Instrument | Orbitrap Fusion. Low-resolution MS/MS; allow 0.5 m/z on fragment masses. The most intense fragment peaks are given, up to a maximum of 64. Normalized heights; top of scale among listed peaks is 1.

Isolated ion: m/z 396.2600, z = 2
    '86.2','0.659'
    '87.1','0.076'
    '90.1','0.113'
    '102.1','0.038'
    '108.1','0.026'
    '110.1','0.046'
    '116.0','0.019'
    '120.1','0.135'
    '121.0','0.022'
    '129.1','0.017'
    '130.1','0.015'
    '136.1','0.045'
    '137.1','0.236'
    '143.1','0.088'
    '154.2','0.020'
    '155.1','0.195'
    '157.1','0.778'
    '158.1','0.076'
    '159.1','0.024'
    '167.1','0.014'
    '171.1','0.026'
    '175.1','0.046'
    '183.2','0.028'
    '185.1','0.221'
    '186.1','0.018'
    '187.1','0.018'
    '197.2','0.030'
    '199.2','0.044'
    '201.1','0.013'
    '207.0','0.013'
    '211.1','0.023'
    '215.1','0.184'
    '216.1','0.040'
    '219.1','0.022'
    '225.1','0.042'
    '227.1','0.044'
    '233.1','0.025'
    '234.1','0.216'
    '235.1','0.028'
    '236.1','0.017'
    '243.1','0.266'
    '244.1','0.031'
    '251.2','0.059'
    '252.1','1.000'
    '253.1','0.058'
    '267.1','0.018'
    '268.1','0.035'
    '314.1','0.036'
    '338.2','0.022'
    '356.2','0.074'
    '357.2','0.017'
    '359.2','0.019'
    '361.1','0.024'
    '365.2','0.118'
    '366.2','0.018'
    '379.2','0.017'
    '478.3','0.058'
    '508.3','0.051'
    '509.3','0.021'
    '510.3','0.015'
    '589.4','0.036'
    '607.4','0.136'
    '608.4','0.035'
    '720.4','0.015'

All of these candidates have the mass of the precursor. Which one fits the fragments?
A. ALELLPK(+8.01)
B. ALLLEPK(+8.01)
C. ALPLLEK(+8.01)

The answer is A. b and y ions that find a matching peak: 9 for A, 6 for B and 7 for C.

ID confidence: almost certain, 99%
Assigned peaks: 252.1 -> y2, 157.1 -> a2, 86.2 -> imm L/I, 137.1 -> y1-H2O, 185.1 -> b2, 234.1 -> y2-H2O, 155.1 -> y1, 607.4 -> y5, 365.2 -> y3, 478.3 -> y4, 314.1 -> b3, 589.4 -> y5-H2O, 608.4 -> y5 M+1, 366.2 -> y3 M+1